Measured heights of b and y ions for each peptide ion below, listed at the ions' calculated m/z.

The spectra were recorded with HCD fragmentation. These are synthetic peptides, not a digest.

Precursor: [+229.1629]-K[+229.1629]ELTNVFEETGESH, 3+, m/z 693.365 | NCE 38
156.077 999 y_1
243.109 430 y_2
294.218 30 b_1^2
358.739 190 b_2^2
372.151 40 y_3
415.281 80 b_3^2
429.173 100 y_4
465.805 180 b_4^2
522.826 839 b_5^2
530.221 80 y_5
572.361 719 b_6^2
587.428 40 b_1
645.895 370 b_7^2
659.263 30 y_6
710.416 519 b_8^2
716.471 70 b_2
774.937 280 b_9^2
788.306 20 y_7
825.461 100 b_10^2
829.555 30 b_3
853.972 40 b_11^2
918.493 30 b_12^2
930.602 40 b_4
935.374 20 y_8
962.009 30 b_13^2
1044.645 130 b_5
1143.714 80 b_6
1290.782 30 b_7

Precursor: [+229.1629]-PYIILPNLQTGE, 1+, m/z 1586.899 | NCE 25
490.286 40 b_2
603.370 130 b_3
716.454 380 b_4
758.368 140 y_7
829.539 999 b_5
871.452 90 y_8
984.536 10 y_9
1040.634 50 b_7
1153.718 70 b_8
1281.777 80 b_9
1382.824 40 b_10

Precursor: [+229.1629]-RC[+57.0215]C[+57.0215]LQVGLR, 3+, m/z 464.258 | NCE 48
175.119 999 y_1
193.639 70 b_1^2
273.655 80 b_2^2
288.203 80 y_2
345.224 200 y_3
353.670 140 b_3^2
386.271 110 b_1
410.212 70 b_4^2
444.293 190 y_4
474.241 270 b_5^2
546.302 180 b_2
572.352 120 y_5
685.436 60 y_6

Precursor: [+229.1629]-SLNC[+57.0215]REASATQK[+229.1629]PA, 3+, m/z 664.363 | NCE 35
187.108 999 y_2
317.202 333 b_1
430.286 266 b_2
430.734 400 b_5^2
495.255 266 b_6^2
530.774 100 b_7^2
574.290 100 b_8^2
609.809 200 b_9^2
644.365 200 y_10^2
660.332 166 b_10^2
672.424 233 y_4
704.360 200 b_4
724.362 466 b_11^2
773.472 433 y_5
781.401 166 y_12^2
837.943 266 y_13^2
844.509 266 y_6
902.991 266 b_12^2
931.541 333 y_7
1002.578 266 y_8
1218.610 100 b_9
1319.657 100 b_10
1447.716 133 b_11

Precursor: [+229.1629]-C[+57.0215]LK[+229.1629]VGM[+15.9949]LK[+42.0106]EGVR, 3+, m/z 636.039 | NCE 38
175.119 999 y_1
274.187 30 y_2
331.209 839 y_3
390.201 440 b_1
430.775 669 b_3^2
460.251 130 y_4
480.309 370 b_4^2
503.285 160 b_2
508.820 310 b_5^2
582.338 200 b_6^2
630.357 320 y_5
638.880 110 b_7^2
702.416 110 y_10^2
723.932 140 b_8^2
743.441 220 y_6
758.958 30 y_11^2
816.965 100 b_10^2
860.543 40 b_3
866.499 80 b_11^2
947.498 40 y_8

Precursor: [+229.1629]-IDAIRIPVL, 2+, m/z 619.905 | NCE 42
132.102 10 y_1
231.170 131 y_2
299.208 10 y_5^2
328.223 293 y_3
343.254 192 b_1
399.755 999 b_5^2
441.307 40 y_4
456.297 30 b_6^2
458.281 605 b_2
504.824 111 b_7^2
529.318 706 b_3
554.358 71 b_8^2
597.408 81 y_5
642.402 373 b_4
710.492 50 y_6
798.503 40 b_5
896.556 232 y_8

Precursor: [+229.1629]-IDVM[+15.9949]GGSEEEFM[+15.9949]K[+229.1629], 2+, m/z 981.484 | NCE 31
343.254 400 b_1
376.276 200 y_1
458.281 999 b_2
557.350 400 b_3
1258.582 200 y_9

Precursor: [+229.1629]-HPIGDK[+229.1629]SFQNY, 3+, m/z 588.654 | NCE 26
182.081 120 y_1
232.645 10 b_2^2
289.187 70 b_3^2
296.124 170 y_2
317.697 30 b_4^2
367.229 370 b_1
375.211 60 b_5^2
424.183 60 y_3
464.282 20 b_2
553.840 300 b_6^2
571.251 20 y_4
594.298 30 y_8^2
597.356 260 b_7^2
634.387 20 b_4
670.890 759 b_8^2
699.367 160 y_10^2
734.919 999 b_9^2
749.414 50 b_5
791.941 350 b_10^2
1015.541 20 y_6
1130.568 20 y_7
1187.589 110 y_8

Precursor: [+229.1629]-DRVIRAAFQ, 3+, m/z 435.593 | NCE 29
147.076 999 y_1
251.153 805 b_2^2
294.145 222 y_2
300.687 55 b_3^2
345.197 416 b_1
357.229 55 b_4^2
470.798 28 b_6^2
480.791 583 y_8^2
506.317 166 b_7^2
579.851 305 b_8^2
705.404 55 y_6
804.473 139 y_7

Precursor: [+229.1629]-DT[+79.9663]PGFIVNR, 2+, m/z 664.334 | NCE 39
175.119 500 y_1
289.162 80 y_2
345.197 529 b_1
388.230 150 y_3
501.314 100 y_4
526.211 140 b_2
648.383 40 y_5
680.285 50 b_4
705.404 60 y_6
802.457 999 y_7
827.354 80 b_5
940.438 20 b_6